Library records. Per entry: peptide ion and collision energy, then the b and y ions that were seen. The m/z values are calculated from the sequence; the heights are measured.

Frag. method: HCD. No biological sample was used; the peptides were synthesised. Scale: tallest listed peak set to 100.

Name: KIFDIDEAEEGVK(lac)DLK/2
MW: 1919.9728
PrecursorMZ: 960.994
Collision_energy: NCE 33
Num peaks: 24
147.113 67 y1
242.186 24 b2
260.197 70 y2
375.224 52 y3
389.255 14 b3
504.282 56 b4
575.340 100 y4
617.366 26 b5
674.408 17 y5
731.430 64 y6
732.393 22 b6
860.472 52 y7
932.472 12 b8
989.515 45 y8
1060.552 60 y9
1189.595 49 y10
1247.579 24 b11
1304.622 94 y11
1346.647 30 b12
1417.706 40 y12
1532.733 47 y13
1661.791 25 b14
1679.801 61 y14
1792.885 15 y15

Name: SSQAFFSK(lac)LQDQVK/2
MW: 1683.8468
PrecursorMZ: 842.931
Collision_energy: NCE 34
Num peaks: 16
147.113 70 y1
175.071 13 b2
246.181 12 y2
303.130 42 b3
374.167 64 b4
374.240 24 y3
489.267 50 y4
521.235 14 b5
617.325 43 y5
668.304 12 b6
730.409 49 y6
930.525 34 y7
1017.557 89 y8
1164.626 100 y9
1311.694 60 y10
1382.731 31 y11

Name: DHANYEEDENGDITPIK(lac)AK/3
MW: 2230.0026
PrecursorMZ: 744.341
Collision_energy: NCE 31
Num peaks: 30
127.050 7 b2^2+
147.113 100 y1
218.150 10 y2
253.093 25 b2
301.122 6 b5^2+
314.705 29 y5^2+
324.130 13 b3
365.229 9 y6^2+
365.643 2 b6^2+
438.173 16 b4
487.678 2 b8^2+
531.350 7 y4
552.199 7 b9^2+
601.237 25 b5
628.403 84 y5
629.338 2 y11^2+
637.731 3 b11^2+
729.451 79 y6
730.279 18 b6
751.373 1 y13^2+
842.535 18 y7
859.322 18 b7
957.562 6 y8
974.349 22 b8
1007.437 1 b17^2+
1014.583 20 y9
1103.391 1 b9
1128.626 8 y10
1217.434 8 b10
1389.483 6 b12

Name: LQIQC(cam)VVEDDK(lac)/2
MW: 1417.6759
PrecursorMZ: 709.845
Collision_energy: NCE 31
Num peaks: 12
242.150 100 b2
334.161 21 y2
339.153 2 y5^2+
355.234 9 b3
449.188 16 y3
483.293 2 b4
532.732 1 y8^2+
578.230 17 y4
677.299 21 y5
776.367 10 y6
970.503 1 b8
1200.557 1 b10

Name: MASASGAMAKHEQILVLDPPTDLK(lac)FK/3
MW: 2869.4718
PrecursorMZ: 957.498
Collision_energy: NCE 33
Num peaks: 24
147.113 7 y1
294.181 6 y2
460.758 8 y7^2+
494.297 8 y3
509.284 28 y8^2+
586.763 3 b12^2+
607.381 10 y4
650.792 10 b13^2+
707.334 10 b14^2+
722.408 3 y5
823.456 6 y6
906.417 2 b10
920.509 18 y7
1017.562 100 y8
1024.519 2 b20^2+
1043.476 1 b11
1132.589 11 y9
1172.519 4 b12
1245.672 7 y10
1300.577 19 b13
1344.741 3 y11
1413.661 12 b14
1526.745 5 b15
1853.925 1 b18

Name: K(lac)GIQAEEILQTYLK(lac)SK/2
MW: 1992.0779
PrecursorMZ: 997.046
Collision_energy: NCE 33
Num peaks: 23
147.113 12 y1
234.145 19 y2
258.145 62 b2
371.229 100 b3
434.261 44 y3
499.287 23 b4
547.345 28 y4
570.325 13 b5
699.367 4 b6
710.408 28 y5
811.456 34 y6
828.410 16 b7
939.515 26 y7
941.494 11 b8
1052.599 49 y8
1054.578 6 b9
1165.683 23 y9
1182.636 3 b10
1294.725 24 y10
1423.768 33 y11
1494.805 38 y12
1622.864 12 y13
1792.969 4 y15

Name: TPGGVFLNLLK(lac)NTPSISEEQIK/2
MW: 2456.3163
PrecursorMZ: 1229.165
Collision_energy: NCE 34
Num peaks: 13
147.113 25 y1
199.108 9 b2
256.129 10 b3
260.197 13 y2
313.151 11 b4
412.219 12 b5
517.298 20 y4
733.373 18 y6
1030.542 26 y9
1131.589 100 y10
1245.632 21 y11
1445.748 13 y12
1558.832 13 y13